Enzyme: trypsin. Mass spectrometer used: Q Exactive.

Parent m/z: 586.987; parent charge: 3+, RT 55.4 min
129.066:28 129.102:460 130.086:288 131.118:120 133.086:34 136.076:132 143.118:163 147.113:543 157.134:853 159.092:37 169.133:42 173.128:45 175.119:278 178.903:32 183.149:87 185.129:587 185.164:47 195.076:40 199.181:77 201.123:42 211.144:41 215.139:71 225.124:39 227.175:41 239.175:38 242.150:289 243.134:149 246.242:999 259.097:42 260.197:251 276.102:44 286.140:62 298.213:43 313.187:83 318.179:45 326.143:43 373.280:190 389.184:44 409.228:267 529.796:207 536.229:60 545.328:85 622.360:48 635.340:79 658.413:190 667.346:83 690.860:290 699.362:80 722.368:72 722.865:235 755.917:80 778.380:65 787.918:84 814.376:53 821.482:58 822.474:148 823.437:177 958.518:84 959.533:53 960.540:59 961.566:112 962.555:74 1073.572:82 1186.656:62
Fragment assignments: y1 +K at 147.11, y2 +L at 260.20, y3 +I at 373.28, y5 +GD at 545.33, y6 +L at 658.41, y7 +Y at 821.48, y9 +DH at 1073.57, y10 +I at 1186.66, y11^2 +M[+15.9949] at 667.35, y13^2 +LQ at 787.92, y14^2 +A at 823.44, b2 +LA at 185.13, b3 +L at 298.21, y1-H2O at 129.10, y1-NH3 at 130.09, y12-H2O^2 at 722.37, y12-NH3^2 at 722.87, y13-CH4SO^2 at 755.92, a2 at 157.13, int(IL-CO) at 199.18, int(IL) at 227.18, int(LQ) at 242.15, int(QM[+15.9949]) at 276.10, int(LGD) at 286.14, int(ALQ) at 313.19, int(LQM[+15.9949]) at 389.18, Y immonium at 136.08
Sequence: LALQM[+15.9949]IDHYLGDILK
How sure: confident
PTMs: oxidation on M5
Monoisotopic mass: 1757.9386 Da
Share of listed intensity explained: 56%
Measured neutral mass: 1757.939 Da
Residues the ladder does not order: D7-H8, G11-D12